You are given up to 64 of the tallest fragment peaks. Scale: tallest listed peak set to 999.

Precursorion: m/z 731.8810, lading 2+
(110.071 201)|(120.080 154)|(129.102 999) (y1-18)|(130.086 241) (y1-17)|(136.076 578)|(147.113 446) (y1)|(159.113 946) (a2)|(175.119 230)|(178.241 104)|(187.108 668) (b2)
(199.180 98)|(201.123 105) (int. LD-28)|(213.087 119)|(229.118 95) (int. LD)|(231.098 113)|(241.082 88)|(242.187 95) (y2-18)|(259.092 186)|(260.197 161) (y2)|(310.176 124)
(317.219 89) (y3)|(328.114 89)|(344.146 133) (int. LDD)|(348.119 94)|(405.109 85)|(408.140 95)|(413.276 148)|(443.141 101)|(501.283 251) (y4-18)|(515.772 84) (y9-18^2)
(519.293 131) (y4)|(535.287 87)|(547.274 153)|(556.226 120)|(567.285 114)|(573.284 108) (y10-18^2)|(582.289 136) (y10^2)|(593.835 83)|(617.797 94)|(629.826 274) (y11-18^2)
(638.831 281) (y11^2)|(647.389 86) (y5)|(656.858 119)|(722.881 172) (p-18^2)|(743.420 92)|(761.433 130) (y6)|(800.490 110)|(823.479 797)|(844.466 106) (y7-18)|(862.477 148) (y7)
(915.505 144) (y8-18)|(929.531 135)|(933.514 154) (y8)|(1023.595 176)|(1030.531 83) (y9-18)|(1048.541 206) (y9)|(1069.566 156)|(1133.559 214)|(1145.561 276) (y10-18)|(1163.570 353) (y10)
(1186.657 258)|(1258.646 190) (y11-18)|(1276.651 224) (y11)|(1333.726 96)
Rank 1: SVLDDATNKW[Oxidation]GIK [90%]
PTMs: oxidation on W10
Molecular formula: C64H103N17O22
Calculated mass: 1461.7464 Da
Mass error: +0.7 ppm
Bond coverage: 11 of 12
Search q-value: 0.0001
Precursor neutral mass: 1461.747 Da

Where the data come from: The sample material stems from Prevotella intermedia ATCC 25611 = DSM 20706. Recorded for this sample: strain: ATCC 25611; medium: brain-heart infusion and tryptic soy broth with hemin, vitamin K and cysteine; time: 24 h growth. The digesting enzyme was trypsin. Tandem mass spectra were obtained on Orbitrap Fusion Lumos.